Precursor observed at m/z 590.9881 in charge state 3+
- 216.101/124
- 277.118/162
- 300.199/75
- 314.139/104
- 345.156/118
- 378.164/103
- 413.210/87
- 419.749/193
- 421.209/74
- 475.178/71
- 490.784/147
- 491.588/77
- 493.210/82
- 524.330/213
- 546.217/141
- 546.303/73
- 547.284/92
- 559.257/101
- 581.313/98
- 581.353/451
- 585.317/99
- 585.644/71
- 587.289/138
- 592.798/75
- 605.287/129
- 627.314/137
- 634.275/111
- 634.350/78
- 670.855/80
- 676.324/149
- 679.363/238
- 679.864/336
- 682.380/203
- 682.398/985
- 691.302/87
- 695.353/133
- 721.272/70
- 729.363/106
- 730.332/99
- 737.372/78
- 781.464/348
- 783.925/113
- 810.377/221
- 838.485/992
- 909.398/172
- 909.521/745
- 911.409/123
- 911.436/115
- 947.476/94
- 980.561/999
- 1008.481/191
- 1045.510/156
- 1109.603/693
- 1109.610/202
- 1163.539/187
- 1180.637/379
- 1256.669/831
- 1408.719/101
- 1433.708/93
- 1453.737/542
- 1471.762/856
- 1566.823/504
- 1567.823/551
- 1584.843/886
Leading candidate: SVLNTFEAAGVTGHLVR
Posterior probability: 99%
Competing matches: nothing close
Modified residues: none
Chemical formula: C78H127N23O24
Calculated monoisotopic mass: 1769.9424 Da
Explained intensity: 69%
Backbone bonds with an ion: 12 of 16
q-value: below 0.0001
Residues whose order the peaks leave open: S1-V2, H14-R17
Peak annotations: int FE 277.118, int TFE 378.164, y8(2+) 419.749, y10(2+) 490.784, y4 524.330, y11-H2O(2+) 546.303, y5 581.353, prec-NH3(3+) 585.317, y13-NH3(2+) 670.855, y13(2+) 679.363, y13(2+) 13C 679.864, y6 682.398, y7 781.464, y15-H2O(2+) 783.925, y8 838.485, y9 909.521, y10 980.561, y11 1109.603, y12 1256.669, y14-H2O 1453.737, y14 1471.762, y15-H2O 1566.823, y15-NH3 1567.823, y15 1584.843

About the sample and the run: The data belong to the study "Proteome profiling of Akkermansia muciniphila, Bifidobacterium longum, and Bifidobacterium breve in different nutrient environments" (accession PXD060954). Species: Akkermansia muciniphila ATCC BAA-835. Conditions of this sample: strain: ATCC BAA-835; treatment: monoculture; medium: BHI base medium; material: cell pellet; time: 24 h. The enzyme used for digestion was trypsin. The spectra were recorded on timsTOF Pro.